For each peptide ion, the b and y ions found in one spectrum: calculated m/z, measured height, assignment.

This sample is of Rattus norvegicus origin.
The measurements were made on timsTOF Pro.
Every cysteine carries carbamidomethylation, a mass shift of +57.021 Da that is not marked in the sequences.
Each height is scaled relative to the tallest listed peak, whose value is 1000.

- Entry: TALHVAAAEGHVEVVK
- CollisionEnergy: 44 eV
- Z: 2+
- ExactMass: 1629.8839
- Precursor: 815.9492
       M/Z     I(rel) assignment
   246.181        230        y_2
   345.250        899        y_3
   423.235       1000        b_4
   474.292        262        y_4
   522.303        319        b_5
   573.361        181        y_5
   593.341        564        b_6
   664.378        581        b_7
   710.420        181        y_6
   735.415        246        b_8
   767.441        363        y_7
   864.457         73        b_9
   896.484        234        y_8
   921.479        250       b_10
   967.521        431        y_9
  1038.558        436       y_10
  1058.538        113       b_11
  1109.595        718       y_11
  1157.606        206       b_12
  1208.663         97       y_12
  1286.649        161       b_13
  1345.722        198       y_13
  1385.717         85       b_14
  1484.786        117       b_15

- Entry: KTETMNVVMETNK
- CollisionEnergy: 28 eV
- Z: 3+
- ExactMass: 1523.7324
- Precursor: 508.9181
       M/Z     I(rel) assignment
   362.203        384        y_3
   460.240        523        b_4
   491.246        404        y_4
   591.281        404        b_5
   622.286        351        y_5
   689.821        543     b_12++
   705.324       1000        b_6
   721.355        311        y_6
   804.392        424        b_7
   820.423        430        y_7
   903.460        358        b_8

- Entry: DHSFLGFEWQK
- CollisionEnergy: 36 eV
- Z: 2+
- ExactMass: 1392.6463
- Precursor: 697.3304
       M/Z     I(rel) assignment
   253.093        556        b_2
   340.125       1000        b_3
   461.251        675        y_3
   487.194        367        b_4
   590.293        427        y_4
   600.278        385        b_5
   657.299        513        b_6
   737.362        325        y_5
   794.383        556        y_6
   804.367        427        b_7
   907.467        547        y_7
   933.410        308        b_8
  1054.536        231        y_8
  1119.489        299        b_9
  1141.568        752        y_9

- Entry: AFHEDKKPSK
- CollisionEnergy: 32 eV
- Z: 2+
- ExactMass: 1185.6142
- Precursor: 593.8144
       M/Z     I(rel) assignment
   331.198        526        y_3
   356.172        398        b_3
   587.388       1000        y_5
   600.241        573        b_5
   702.414        415        y_6
   728.336        357        b_6
   831.457        269        y_7
   856.431         64        b_7
   968.516        257        y_8
  1040.516         82        b_9

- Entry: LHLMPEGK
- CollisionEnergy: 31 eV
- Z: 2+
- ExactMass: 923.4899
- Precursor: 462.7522
       M/Z     I(rel) assignment
   204.134        214        y_2
   251.150        359        b_2
   333.177         73        y_3
   364.234        446        b_3
   430.230       1000        y_4
   495.275        183        b_4
   561.270        345        y_5
   592.328         91        b_5
   674.354        577        y_6
   721.370         84        b_6
   778.392         38        b_7
   811.413        230        y_7

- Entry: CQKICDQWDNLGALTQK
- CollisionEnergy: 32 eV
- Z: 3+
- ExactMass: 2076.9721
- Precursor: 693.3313
       M/Z     I(rel) assignment
   376.219        271        y_3
   403.170        514      b_6++
   467.199       1000      b_7++
   489.303        356        y_4
   530.276        316        b_4
   560.340        220        y_5
   617.362        345        y_6
   617.753        322      b_9++
   674.774        587     b_10++
   730.446        491        y_7
   731.316        452     b_11++
   844.489        554        y_8
   933.392        362        b_7
   959.516        277        y_9
  1145.595        113       y_10
  1348.541        435       b_10

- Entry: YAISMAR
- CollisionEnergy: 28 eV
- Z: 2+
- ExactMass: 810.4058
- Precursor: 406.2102
       M/Z     I(rel) assignment
   235.108        201        b_2
   377.197        233        y_3
   464.229       1000        y_4
   577.313        569        y_5
   648.350        484        y_6